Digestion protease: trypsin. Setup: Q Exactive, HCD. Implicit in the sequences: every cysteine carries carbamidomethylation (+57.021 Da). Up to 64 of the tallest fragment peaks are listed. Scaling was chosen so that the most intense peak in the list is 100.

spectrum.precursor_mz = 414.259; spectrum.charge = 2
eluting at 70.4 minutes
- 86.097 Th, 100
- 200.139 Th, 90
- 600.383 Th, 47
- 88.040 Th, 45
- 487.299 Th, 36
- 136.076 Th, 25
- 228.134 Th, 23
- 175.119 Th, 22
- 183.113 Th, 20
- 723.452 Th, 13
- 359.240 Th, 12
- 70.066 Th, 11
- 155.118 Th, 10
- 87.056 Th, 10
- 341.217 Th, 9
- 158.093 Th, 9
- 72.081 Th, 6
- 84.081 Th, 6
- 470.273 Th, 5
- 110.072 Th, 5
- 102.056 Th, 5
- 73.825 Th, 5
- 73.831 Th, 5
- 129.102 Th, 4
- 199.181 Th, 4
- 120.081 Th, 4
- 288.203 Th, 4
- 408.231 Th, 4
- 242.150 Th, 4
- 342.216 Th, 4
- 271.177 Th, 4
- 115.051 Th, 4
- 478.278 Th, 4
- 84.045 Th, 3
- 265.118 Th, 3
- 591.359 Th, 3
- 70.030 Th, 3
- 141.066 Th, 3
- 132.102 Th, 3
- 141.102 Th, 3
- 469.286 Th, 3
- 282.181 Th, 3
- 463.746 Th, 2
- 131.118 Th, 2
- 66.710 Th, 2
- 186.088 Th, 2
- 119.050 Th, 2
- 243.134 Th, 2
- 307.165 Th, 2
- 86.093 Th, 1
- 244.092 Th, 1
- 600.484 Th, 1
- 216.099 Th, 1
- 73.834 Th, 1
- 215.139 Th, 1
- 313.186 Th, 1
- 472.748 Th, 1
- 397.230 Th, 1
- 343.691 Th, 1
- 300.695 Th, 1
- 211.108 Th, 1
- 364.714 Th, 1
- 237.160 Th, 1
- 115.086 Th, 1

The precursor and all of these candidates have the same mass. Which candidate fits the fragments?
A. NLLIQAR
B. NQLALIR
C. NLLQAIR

Candidate C, NLLQAIR.

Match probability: 0.98
Explained peaks: 175.119 y1+, 288.203 y2+, 359.240 y3+, 487.299 y4+, 600.383 y5+, 300.695 y5++, 228.134 b2+, 341.217 b3+, 158.093 y1-NH3+, 271.177 y2-NH3+, 342.216 y3-NH3+, 469.286 y4-H2O+, 470.273 y4-NH3+, 211.108 b2-NH3+, 87.056 a1+, 200.139 a2+, 242.150 internal-LQ, 313.186 internal-LQA, 84.045 Q-NH3 immonium, 86.097 L/I immonium